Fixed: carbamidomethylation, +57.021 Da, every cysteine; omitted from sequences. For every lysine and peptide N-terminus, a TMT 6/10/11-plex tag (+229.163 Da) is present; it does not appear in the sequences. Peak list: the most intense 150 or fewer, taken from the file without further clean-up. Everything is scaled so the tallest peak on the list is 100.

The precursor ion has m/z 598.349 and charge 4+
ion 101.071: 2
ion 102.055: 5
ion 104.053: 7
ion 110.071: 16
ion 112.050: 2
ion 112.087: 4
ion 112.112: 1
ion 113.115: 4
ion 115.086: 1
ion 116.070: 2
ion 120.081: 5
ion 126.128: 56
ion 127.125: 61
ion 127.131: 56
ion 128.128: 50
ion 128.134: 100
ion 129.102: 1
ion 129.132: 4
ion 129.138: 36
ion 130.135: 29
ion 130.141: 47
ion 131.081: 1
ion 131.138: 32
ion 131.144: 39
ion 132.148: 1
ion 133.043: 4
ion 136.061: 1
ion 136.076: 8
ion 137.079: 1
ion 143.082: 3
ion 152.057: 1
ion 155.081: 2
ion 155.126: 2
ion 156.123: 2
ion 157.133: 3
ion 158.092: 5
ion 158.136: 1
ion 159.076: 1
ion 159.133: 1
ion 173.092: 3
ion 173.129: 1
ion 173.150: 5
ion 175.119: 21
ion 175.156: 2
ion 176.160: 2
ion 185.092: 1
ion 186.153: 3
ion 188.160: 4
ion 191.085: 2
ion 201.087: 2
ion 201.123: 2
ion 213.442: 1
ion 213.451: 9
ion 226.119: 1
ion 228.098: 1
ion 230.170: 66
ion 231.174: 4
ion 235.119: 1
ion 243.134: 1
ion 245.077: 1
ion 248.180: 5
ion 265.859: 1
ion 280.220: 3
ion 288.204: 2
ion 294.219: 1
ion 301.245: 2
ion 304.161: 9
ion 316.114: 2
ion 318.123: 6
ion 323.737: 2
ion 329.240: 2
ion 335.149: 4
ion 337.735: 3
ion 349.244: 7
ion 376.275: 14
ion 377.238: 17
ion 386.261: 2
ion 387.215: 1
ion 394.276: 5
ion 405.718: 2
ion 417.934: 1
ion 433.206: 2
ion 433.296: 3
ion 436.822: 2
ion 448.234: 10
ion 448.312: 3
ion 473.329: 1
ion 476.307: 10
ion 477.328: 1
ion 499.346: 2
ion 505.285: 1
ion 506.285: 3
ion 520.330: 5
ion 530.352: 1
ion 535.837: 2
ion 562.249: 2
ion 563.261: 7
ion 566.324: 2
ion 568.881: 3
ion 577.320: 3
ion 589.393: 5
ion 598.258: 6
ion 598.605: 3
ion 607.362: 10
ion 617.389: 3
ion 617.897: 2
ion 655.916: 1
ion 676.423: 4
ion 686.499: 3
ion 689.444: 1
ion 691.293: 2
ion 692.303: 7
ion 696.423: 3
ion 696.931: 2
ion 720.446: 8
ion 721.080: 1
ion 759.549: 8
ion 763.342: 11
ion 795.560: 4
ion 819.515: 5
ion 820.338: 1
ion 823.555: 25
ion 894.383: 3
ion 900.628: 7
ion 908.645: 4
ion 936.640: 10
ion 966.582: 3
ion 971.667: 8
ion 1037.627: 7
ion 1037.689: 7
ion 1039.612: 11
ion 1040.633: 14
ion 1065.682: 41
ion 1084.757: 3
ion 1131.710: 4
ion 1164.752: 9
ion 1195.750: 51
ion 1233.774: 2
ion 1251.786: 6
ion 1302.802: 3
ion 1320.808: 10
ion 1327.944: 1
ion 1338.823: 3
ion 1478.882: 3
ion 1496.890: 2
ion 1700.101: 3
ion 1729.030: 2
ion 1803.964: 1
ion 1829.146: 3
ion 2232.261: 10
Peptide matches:
  KSLLALEKEEEEER (90%)
PTMs: only the fixed ones
Formula: C96[13C]12H183N22[15N]3O34
Theoretical neutral mass: 2389.3673 Da
Bonds covered: 12 of 13
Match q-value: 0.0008
Source protein: Disheveled-associated activator of morphogenesis 1 (DAAM1, Q9Y4D1)
Species: Homo sapiens
Observed mass: 2389.367 Da
Annotation:
mz,ion
128.134,reporter
230.170,intact tag
127.125,reporter
127.131,reporter
126.128,reporter
128.128,reporter
130.141,reporter
131.144,reporter
129.138,reporter
131.138,reporter
130.135,reporter
175.119,y1
304.161,y2
759.549,a3
971.667,b5
900.628,b4
394.276,b3 2+
102.055,imm(E)
158.092,y1-NH3
231.174,intact tag isotope
129.132,reporter
112.087,imm(R-NH3)
1700.101,b9
696.423,b12 3+
1829.146,b10
337.735,b2 2+
1084.757,b6
562.249,y4
433.206,y3
691.293,y5
1803.964,y13
294.219,b1 2+
820.338,y6
477.328,b5-H2O 2+
132.148,reporter isotope

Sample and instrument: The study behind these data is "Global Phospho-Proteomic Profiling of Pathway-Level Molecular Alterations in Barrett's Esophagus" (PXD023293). The sample is from Homo sapiens. Conditions of this sample: material: esophageal biopsy; multiplexed: Barrett's esophagus, paired adjacent normal and non-Barrett's control biopsies. Proteins were subjected to digestion with trypsin. Data were collected on Q Exactive HF-X. The peak lists were processed by MaxQuant, which moves fragments of known charge to their 1+ m/z.